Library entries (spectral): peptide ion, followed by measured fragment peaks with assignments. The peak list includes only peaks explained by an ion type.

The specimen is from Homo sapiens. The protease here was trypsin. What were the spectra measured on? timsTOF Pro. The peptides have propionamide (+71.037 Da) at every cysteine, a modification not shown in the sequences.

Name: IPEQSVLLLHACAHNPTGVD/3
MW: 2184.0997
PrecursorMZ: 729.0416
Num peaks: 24
355.198 48 int PTGV
468.247 56 b4+
488.236 308 y5+
537.270 37 b5-H2O+
588.254 39 y11-NH3++
602.281 174 y6+
653.314 57 y12++
654.345 91 b6+
691.346 655 y19+++
691.681 999 y19+++ iso1
714.875 45 b13-H2O++
792.431 92 b14++
849.441 293 b15++
859.435 149 y16++
880.516 131 b8+
977.010 70 b18++
984.419 36 y9+
987.988 162 y18++
988.490 227 y18++ iso1
993.602 40 b9+
994.608 49 b9+ iso1
1036.518 215 y19++
1055.463 66 y10+
1192.510 45 y11+
Posterior probability: 0.99

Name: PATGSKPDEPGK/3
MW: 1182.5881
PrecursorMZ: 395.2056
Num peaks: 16
270.146 118 b3+
301.187 919 y3+
327.171 99 b4+
342.134 139 int PDE
412.219 525 y4-H2O+
414.195 68 b5+
428.215 65 int SKPD
430.234 58 y4+
448.733 131 y9-H2O++
496.211 80 int PDEPG
508.262 62 y10++
542.302 62 b6+
545.264 88 y5+
642.311 999 y6+
839.426 60 y8-H2O+
914.455 103 y9+
Posterior probability: 0.99